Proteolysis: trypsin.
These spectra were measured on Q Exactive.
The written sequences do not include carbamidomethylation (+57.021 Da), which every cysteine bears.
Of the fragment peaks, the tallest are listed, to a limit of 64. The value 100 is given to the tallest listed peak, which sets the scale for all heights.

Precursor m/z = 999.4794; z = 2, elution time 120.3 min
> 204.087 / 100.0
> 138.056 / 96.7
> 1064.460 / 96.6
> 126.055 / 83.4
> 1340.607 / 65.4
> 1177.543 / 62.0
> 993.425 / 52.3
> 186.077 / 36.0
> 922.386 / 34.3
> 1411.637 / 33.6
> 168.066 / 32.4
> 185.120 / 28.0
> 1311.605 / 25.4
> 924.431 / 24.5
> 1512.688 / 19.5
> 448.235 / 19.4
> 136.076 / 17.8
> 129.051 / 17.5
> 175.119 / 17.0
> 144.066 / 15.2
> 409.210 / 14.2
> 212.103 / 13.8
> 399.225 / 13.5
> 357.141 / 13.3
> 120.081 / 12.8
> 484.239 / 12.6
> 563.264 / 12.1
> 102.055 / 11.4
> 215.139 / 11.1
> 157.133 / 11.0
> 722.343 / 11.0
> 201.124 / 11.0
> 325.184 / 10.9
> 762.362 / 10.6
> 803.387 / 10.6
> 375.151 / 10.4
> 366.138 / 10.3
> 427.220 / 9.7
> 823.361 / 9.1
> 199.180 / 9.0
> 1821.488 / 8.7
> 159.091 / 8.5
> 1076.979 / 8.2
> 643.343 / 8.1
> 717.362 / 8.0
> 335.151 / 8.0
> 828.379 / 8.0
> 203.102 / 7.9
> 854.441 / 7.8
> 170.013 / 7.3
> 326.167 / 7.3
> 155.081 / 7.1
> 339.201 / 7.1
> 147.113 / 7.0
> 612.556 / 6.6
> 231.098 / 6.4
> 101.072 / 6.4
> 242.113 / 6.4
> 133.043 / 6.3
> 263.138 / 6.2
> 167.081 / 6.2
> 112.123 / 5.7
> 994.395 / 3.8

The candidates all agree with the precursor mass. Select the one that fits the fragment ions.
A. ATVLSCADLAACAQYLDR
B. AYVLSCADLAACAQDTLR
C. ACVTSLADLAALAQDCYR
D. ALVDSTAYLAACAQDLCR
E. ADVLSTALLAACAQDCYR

Option D. Matched b and y fragment ions: 1 for A, 1 for B, 1 for C, 13 for D and 5 for E.

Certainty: 0.99
Peak annotations: {"Q immonium": 101.072, "C(cam) immonium": 133.043, "Y immonium": 136.076, "a2": 157.133, "y1": 175.119, "y2": 335.151, "DSTA internal": 375.151, "b4": 399.225, "y3": 448.235, "y4": 563.264, "y6": 762.362, "b8-H2O": 803.387, "y7": 922.386, "y8": 993.425, "y9": 1064.460, "y10": 1177.543, "y11": 1340.607, "y12": 1411.637, "y13": 1512.688}